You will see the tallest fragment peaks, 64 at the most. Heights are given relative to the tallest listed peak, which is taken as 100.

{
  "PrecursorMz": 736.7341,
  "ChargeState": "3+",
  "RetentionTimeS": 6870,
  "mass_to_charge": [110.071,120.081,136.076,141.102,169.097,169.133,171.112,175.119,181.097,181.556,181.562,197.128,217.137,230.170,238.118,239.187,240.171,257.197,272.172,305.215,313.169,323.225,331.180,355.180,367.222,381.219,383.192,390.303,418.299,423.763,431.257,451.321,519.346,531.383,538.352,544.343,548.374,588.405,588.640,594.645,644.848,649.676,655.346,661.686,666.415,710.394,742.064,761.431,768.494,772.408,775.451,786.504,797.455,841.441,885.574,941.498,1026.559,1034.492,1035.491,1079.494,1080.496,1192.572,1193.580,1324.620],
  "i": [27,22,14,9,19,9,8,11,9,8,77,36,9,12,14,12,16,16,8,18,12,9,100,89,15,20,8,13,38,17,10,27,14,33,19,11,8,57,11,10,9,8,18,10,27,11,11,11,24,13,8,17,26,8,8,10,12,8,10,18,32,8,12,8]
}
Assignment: (tmtpro)-ITFMLDSAAMITVHTPR
How sure: good, 90%
Monoisotopic mass: 2207.1767 Da | Protein match: Ubiquitin-like domain-containing CTD phosphatase 1 (UBLCP1, Q8WVY7) | Position in protein: 207-223 | Organism: Homo sapiens
Assignments:
* 175.12 = y1 +R
* 272.17 = y2 +P
* 710.39 = y6
* 418.30 = b1 +(tmtpro)-I
* 519.35 = b2 +T
* 666.42 = b3 +F
* 797.46 = b4 +M
* 390.30 = a1
* 110.07 = Imm-H
* 120.08 = Imm-F
* 305.22 = cleaved tag

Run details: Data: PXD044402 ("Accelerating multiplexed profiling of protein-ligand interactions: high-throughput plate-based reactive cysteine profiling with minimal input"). The sample comes from Homo sapiens. For digestion, trypsin was used. For these measurements the instrument was Orbitrap Eclipse and fragmentation was done by HCD.